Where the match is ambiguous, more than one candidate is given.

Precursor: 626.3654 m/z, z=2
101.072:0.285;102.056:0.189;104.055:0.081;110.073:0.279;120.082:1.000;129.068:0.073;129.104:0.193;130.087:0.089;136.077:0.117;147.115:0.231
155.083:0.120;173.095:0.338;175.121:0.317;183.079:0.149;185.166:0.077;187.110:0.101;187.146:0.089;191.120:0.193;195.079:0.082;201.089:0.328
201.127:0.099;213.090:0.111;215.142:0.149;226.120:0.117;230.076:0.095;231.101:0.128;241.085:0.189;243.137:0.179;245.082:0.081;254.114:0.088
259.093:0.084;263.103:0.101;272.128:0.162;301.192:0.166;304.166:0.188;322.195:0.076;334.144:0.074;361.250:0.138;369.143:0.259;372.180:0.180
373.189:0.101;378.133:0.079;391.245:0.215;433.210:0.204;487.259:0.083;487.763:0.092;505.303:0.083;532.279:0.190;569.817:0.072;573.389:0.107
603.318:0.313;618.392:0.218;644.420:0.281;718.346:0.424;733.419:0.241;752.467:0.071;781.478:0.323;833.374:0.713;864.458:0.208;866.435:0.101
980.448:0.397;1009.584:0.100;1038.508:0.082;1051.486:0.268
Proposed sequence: IEEVHAVVTVR, 99%
Modifications: none | Mass error: +14.3 ppm | Share of listed intensity explained: 21% | Backbone bonds with an ion: 7 of 10 | Protein: AP-2 complex subunit sigma (AP2S1, P53680) | Species: Homo sapiens | Termini: one end was not made by the enzyme
Peak labels:
y1	175.121
y5	573.389
y6	644.420
y7	781.478
y7++	391.245
y9	1009.584
y9++	505.303
y10++	569.817
b2	243.137
b3	372.180
a2	215.142
imm E	102.056
imm H	110.073

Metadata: The material is from Homo sapiens. Sample conditions: strain: HK-2; material: cells. The proteins had been digested by trypsin. The spectra come from Q Exactive, and fragmentation was by HCD.